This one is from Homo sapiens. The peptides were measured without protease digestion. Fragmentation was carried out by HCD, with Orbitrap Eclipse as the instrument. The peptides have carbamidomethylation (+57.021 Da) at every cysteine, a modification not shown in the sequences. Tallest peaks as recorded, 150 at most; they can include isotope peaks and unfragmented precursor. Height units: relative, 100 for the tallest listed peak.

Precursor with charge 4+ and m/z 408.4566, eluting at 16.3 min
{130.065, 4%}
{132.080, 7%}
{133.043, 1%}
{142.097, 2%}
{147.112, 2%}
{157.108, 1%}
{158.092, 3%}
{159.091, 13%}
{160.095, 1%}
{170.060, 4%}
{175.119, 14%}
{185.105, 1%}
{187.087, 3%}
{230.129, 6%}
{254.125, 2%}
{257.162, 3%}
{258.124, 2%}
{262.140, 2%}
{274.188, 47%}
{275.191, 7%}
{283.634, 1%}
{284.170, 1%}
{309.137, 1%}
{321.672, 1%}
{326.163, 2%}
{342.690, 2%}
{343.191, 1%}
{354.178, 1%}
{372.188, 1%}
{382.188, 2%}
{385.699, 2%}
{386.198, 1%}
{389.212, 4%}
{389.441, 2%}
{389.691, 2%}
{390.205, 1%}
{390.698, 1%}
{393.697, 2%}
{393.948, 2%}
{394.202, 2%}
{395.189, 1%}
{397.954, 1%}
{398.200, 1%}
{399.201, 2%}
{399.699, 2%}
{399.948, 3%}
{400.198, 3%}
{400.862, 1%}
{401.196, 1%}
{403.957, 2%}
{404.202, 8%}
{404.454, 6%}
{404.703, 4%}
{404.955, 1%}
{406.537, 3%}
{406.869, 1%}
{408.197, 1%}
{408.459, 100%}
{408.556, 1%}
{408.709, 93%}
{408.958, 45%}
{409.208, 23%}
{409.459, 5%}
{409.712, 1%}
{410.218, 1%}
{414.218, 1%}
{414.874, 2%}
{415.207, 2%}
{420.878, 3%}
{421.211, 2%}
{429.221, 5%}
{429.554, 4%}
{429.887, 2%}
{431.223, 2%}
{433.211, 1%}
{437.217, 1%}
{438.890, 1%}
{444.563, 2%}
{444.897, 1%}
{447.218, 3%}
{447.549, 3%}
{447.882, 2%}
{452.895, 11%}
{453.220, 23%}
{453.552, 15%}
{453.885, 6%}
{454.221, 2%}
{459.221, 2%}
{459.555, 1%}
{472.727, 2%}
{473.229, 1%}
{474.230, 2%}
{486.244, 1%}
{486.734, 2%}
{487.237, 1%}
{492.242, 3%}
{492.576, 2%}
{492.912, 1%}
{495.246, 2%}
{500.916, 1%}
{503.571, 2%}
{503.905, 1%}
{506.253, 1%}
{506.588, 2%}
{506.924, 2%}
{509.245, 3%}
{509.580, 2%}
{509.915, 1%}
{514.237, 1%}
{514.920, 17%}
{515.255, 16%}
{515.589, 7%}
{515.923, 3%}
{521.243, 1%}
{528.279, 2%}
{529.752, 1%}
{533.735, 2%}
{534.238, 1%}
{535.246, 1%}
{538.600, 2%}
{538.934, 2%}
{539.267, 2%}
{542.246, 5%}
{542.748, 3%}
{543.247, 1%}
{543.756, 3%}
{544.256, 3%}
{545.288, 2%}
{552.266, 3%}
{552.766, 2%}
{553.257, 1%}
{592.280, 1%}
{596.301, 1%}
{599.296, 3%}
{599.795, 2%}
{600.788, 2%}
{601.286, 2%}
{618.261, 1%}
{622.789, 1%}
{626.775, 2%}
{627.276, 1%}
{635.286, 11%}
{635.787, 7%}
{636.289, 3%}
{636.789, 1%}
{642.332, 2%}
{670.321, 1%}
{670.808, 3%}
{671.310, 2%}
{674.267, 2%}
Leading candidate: AWRNRCQNRDVR (99%)
Modifications: only the fixed ones
Chemical formula: C65H107N29O19S
Calculated monoisotopic mass: 1629.8019 Da
Mass error: -2.8 ppm
Bonds covered: 9 of 11
Protein match: Lysozyme C (LYZ, P61626)
Organism: Homo sapiens
Observed mass: 1629.797 Da
Peaks accounted for: imm C(cam) 133.04; y1-H2O 157.11; y1-NH3 158.09; imm W 159.09; imm W iso1 160.10; y1 175.12; a2 230.13; y2-NH3 257.16; b2 258.12; y2 274.19; y2 iso1 275.19; y5-NH3^2 321.67; b5^2 342.69; internal WR 343.19; y3-NH3 372.19; y6-NH3^2 385.70; y6-NH3^2 iso1 386.20; y3 389.21; y11^4 390.70; parent-H2O^4 403.96; parent-NH3^4 404.20; parent-NH3^4 iso1 404.45; parent-NH3^4 iso2 404.70; parent-NH3^4 iso3 404.96; y9^3 406.54; y9^3 iso1 406.87; parent^4 408.46; parent^4 iso1 408.71; parent^4 iso2 408.96; parent^4 iso3 409.21; b9^3 414.87; b9^3 iso1 415.21; b10^3 453.22; b10^3 iso1 453.55; b10^3 iso2 453.89; b10^3 iso3 454.22; y7^2 474.23; b11^3 486.24; b7^2 486.73; b7^2 iso1 487.24; internal QNRD 514.24; b8^2 543.76; b8^2 iso1 544.26; y9-NH3^2 600.79; y9-NH3^2 iso1 601.29; y5-NH3 642.33; b10-H2O^2 670.32; b10-NH3^2 670.81; b10-NH3^2 iso1 671.31